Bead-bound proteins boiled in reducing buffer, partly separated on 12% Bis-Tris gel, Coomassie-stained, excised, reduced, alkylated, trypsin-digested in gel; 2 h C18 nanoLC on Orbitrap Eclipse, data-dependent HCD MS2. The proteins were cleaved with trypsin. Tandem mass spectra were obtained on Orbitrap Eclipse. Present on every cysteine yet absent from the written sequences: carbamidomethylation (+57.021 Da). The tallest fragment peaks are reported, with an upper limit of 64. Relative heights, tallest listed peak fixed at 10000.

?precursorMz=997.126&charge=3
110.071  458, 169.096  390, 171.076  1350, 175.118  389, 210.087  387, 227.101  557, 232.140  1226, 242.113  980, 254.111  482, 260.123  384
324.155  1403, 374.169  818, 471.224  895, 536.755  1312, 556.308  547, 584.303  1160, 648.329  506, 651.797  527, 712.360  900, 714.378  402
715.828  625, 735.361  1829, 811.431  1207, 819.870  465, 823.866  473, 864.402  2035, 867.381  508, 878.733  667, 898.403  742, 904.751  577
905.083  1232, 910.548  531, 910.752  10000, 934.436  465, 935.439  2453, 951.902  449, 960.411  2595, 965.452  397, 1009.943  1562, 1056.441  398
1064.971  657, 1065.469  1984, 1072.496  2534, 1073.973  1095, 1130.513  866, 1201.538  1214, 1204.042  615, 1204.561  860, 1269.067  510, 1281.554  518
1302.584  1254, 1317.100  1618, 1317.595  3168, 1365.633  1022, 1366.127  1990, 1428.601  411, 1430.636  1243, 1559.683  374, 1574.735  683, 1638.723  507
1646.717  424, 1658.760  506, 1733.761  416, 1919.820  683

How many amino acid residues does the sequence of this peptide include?
The peptide is 29 residues long.

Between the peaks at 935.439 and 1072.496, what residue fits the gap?
Taking the difference yields 137.057, in agreement with histidine (H), residue mass 137.059.

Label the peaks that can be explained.
175.118 is y(1) +R; 232.140 is y(2) +G; 648.329 is y(6); 735.361 is y(7) +S; 864.402 is y(8) +E; 935.439 is y(9) +A; 1072.496 is y(10) +H; 536.755 is y(10)^2; 1201.538 is y(11) +E; 1302.584 is y(12) +T; 651.797 is y(12)^2; 1430.636 is y(14) +GA; 715.828 is y(14)^2; 1559.683 is y(15) +E; 1646.717 is y(16) +S; 823.866 is y(16)^2; 1733.761 is y(17) +S; 867.381 is y(17)^2; 1919.820 is y(19) +GE; 960.411 is y(19)^2; 1009.943 is y(20)^2 +V; 1073.973 is y(21)^2 +Q; 1130.513 is y(22)^2 +I; 1204.042 is y(23)^2 +F; 1317.100 is y(25)^2 +PE; 1365.633 is y(26)^2 +P; 910.752 is y(26)^3; 934.436 is y(27)^3 +A; 260.123 is b(3) +TSA; 951.902 is y(19)-17^2; 1064.971 is y(21)-18^2; 1065.469 is y(21)-17^2; 171.076 is b(2)-18; 242.113 is b(3)-18; 169.096 is int. AP; 227.101 is int. PE; 324.155 is int. PPE; 374.169 is int. PEF; 471.224 is int. PPEF; 584.303 is int. PPEFI; 712.360 is int. PPEFIQ; 714.378 is int. PEFIQV; 110.071 is imm H; 1317.595 is y(25)^2+i; 1366.127 is y(26)^2+i

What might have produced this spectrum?
1. TSAPPEFIQVGESSEGATEHAESSSLEGR (high)